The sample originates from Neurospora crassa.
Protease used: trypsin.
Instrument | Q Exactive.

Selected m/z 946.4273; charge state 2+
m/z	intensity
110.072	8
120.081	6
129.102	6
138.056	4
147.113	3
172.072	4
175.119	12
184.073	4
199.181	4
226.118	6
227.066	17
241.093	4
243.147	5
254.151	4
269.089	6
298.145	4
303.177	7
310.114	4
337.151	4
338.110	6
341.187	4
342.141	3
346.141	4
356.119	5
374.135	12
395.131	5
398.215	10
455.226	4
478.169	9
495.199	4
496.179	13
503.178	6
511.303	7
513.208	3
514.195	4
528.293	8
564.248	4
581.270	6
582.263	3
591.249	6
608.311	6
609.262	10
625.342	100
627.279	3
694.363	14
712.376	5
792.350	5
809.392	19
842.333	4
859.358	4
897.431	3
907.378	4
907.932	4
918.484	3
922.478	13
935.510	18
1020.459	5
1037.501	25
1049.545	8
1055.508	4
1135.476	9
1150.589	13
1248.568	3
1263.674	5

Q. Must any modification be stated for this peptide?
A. Yes. Modification(s): phosphorylation on S13.

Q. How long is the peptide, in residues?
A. 18 residues.

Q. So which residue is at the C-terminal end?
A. Arginine, symbol R.

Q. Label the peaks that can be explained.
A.
mz,ion
175.12,y1
303.18,y2
528.29,y4
625.34,y5
792.35,y6
907.38,y7
1020.46,y8
1135.48,y9
1248.57,y10
172.07,b2
608.31,y5-NH3
694.36,y6-H3PO4
809.39,y7-H3PO4
922.48,y8-H3PO4
1037.50,y9-H3PO4
1150.59,y10-H3PO4
1263.67,y11-H3PO4
269.09,b4-NH3
356.12,b5-NH3
513.21,b7-H2O
514.20,b7-NH3
627.28,b8-NH3
897.43,p-H3PO4++
226.12,int(PQ)

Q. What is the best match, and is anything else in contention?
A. GNGGSGTLIDIDS(+79.97)PPQQR, 99%

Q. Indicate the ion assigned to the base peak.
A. At m/z 625.342: y5, corresponding to the last 5 residues (PPQQR), charge 1+.